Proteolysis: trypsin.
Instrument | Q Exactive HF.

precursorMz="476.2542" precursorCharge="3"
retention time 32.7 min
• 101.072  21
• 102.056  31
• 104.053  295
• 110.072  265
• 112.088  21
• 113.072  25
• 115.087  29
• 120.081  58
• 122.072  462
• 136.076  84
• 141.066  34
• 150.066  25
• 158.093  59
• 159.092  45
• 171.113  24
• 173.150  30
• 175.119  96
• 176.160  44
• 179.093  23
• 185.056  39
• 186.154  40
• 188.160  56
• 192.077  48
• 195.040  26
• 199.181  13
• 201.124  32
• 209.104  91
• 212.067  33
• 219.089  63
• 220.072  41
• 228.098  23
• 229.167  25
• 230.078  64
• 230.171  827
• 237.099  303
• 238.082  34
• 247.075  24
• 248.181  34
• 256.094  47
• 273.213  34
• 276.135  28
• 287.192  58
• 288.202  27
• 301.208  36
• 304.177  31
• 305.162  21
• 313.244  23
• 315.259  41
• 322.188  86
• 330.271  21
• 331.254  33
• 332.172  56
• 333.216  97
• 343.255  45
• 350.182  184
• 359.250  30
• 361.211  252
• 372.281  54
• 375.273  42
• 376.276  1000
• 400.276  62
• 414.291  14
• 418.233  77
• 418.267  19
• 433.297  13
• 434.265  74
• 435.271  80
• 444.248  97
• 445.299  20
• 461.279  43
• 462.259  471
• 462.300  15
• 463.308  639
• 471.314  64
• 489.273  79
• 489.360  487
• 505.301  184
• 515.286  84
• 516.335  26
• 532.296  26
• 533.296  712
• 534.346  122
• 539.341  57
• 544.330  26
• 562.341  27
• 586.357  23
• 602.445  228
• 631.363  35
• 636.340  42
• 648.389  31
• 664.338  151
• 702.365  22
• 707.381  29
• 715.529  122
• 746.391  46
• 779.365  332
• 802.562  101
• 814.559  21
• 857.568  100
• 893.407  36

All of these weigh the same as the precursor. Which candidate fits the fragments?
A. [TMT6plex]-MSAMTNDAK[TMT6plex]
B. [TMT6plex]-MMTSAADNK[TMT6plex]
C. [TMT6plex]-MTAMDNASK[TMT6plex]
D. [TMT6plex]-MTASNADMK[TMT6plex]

C

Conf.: almost certain
Assignments: 376.276 y1 +K[TMT6plex] | 463.308 y2 +S | 534.346 y3 +A | 648.389 y4 +N | 361.211 b1 +[TMT6plex]-M | 462.259 b2 +T | 533.296 b3 +A | 664.338 b4 +M | 779.365 b5 +D | 893.407 b6 +N | 359.250 y1-NH3 | 445.299 y2-H2O | 516.335 y3-H2O | 631.363 y4-NH3 | 746.391 y5-NH3 | 444.248 b2-H2O | 515.286 b3-H2O | 333.216 a1 | 434.265 a2 | 505.301 a3 | 636.340 a4 | 230.078 int(DN) | 247.075 int(MD) | 104.053 M immonium | 230.171 cleaved tag